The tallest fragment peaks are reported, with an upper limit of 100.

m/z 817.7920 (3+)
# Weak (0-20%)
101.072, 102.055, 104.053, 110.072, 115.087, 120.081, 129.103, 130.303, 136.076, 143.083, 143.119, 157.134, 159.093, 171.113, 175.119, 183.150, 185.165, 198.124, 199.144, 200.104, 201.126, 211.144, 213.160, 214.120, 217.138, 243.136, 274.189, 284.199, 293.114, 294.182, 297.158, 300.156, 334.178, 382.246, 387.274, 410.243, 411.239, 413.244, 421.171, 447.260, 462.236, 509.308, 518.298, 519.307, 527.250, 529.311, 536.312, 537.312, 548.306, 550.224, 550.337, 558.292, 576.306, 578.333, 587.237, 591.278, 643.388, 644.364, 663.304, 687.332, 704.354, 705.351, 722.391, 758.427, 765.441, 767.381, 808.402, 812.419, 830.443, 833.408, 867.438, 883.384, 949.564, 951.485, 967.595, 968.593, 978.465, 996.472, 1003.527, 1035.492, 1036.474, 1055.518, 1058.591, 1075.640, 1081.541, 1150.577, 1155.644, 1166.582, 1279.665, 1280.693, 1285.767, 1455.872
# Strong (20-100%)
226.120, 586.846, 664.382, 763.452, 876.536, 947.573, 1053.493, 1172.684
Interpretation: AVIEYEQYGLLPQALVNYLVR (strong)
PTMs: none
Intensity explained: 76%
Bond coverage: 19 of 20
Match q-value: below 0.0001
Taxon: Nitratidesulfovibrio vulgaris
Observed mass: 2450.354 Da
Residues the ladder does not order: A1-V2
Explained peaks: 175.12 y1 | 274.19 y2 | 387.27 y3 | 550.34 y4 | 664.38 y5 | 763.45 y6 | 876.54 y7 | 947.57 y8 | 1075.64 y9 | 1172.68 y10 | 586.85 y10++ | 1285.77 y11 | 643.39 y11++ | 1455.87 y13 | 171.11 b2 | 284.20 b3 | 413.24 b4 | 576.31 b5 | 705.35 b6 | 833.41 b7 | 996.47 b8 | 1053.49 b9 | 1166.58 b10 | 1279.67 b11 | 578.33 y10-NH3++ | 558.29 b5-H2O | 687.33 b6-H2O | 978.47 b8-H2O | 1035.49 b9-H2O | 1036.47 b9-NH3 | 143.12 a2 | 183.15 LP-CO internal | 185.17 VI-CO internal | 198.12 PQ-CO internal | 200.10 QA internal | 211.14 LP internal | 213.16 VI internal | 214.12 VN internal | 226.12 PQ internal | 243.14 IE internal | 293.11 EY internal | 297.16 PQA internal | 334.18 YGL internal | 410.24 LPQA internal | 421.17 YEQ internal | 447.26 YGLL internal | 462.24 QYGL internal | 509.31 PQALV internal | 101.07 Imm-Q | 102.06 Imm-E | 136.08 Imm-Y

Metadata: Species listed for the study: Nitratidesulfovibrio vulgaris str. Hildenborough and Methanococcus maripaludis S2. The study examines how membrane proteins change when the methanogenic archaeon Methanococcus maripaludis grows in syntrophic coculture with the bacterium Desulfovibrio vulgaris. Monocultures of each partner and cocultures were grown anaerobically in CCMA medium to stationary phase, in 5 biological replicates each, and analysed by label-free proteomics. Conditions of this sample: material: whole cells; medium: CCMA medium, anaerobic, 37 °C; time: stationary phase. Proteins were subjected to digestion with trypsin. MS/MS on Orbitrap Exploris 480, fragmentation by HCD.